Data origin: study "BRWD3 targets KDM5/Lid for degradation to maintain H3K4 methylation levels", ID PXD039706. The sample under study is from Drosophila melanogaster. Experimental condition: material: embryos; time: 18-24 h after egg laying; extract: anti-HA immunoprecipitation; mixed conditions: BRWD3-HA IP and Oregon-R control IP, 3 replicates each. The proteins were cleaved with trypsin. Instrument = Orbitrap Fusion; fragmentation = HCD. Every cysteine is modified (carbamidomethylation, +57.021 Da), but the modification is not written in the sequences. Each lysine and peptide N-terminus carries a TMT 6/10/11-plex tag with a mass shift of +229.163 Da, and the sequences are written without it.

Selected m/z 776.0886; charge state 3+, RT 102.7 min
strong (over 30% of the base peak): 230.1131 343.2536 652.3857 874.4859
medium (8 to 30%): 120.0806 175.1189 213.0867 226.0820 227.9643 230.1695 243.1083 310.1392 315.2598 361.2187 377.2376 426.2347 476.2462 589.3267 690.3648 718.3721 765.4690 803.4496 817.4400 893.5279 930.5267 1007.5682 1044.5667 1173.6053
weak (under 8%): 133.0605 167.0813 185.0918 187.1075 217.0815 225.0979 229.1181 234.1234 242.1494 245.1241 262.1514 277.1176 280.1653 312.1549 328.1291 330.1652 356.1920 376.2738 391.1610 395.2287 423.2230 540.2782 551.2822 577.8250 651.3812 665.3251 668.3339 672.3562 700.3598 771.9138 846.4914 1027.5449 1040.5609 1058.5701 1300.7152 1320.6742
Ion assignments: 133.06 y1+ +N, 230.11 y2+ +P, 672.36 y6+, 1027.54 y9+ +NQL, 377.24 b1+ +F, 690.36 b4+ +PDT, 803.45 b5+ +L, 874.49 b6+ +A, 1058.57 b8+ +PS, 213.09 y2-NH3+, 1040.56 b8-H2O+, 846.49 a6+, 312.15 internal DTL-H2O, 330.17 internal DTL, 356.19 internal LQN, 426.23 internal PSLQ, 540.28 internal PSLQN, 668.33 internal PSLQNQ, 120.08 imm F, 230.17 whole tag
Top hit: FPDTLAPSLQNQLSELLPN (99%)
Modified residues: only the fixed ones
Formula: C102[13C]4H169N24[15N]O33
Calculated monoisotopic mass: 2325.2419 Da
Precursor mass error: +0.9 ppm
Share of listed intensity explained: 38%
Source protein: DnaJ protein homolog 1 (DnaJ-1, Q24133)
Location: 316-334
Taxon: Drosophila melanogaster
Observed mass: 2325.244 Da